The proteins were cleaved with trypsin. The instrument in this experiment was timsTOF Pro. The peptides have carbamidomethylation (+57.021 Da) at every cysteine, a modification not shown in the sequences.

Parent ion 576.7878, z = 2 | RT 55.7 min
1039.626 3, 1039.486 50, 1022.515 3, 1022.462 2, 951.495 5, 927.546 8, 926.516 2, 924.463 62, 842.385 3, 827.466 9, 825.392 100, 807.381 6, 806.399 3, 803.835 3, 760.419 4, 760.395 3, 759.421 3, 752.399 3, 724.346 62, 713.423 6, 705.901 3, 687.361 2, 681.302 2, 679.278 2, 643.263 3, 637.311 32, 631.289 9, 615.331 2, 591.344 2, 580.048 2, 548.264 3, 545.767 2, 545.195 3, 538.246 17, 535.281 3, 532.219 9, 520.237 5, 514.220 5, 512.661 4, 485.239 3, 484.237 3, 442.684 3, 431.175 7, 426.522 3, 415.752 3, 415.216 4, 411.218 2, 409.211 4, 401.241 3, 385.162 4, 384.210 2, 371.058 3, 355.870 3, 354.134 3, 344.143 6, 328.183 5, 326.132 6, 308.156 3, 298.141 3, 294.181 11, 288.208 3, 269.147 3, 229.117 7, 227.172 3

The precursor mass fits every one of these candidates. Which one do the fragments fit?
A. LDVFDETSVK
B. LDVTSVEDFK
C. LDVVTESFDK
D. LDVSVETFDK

LDVTSVEDFK (B).

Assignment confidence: very strong, 99%
Ions assigned: 229.117 (b2), 294.181 (y2), 326.132 (int VED-H2O), 328.183 (b3), 344.143 (int VED), 409.211 (y3), 411.218 (b4-H2O), 431.175 (int SVED), 520.237 (y4-H2O), 538.246 (y4), 615.331 (b6), 637.311 (y5), 724.346 (y6), 807.381 (y7-H2O), 825.392 (y7), 924.463 (y8), 1022.462 (y9-NH3), 1039.486 (y9)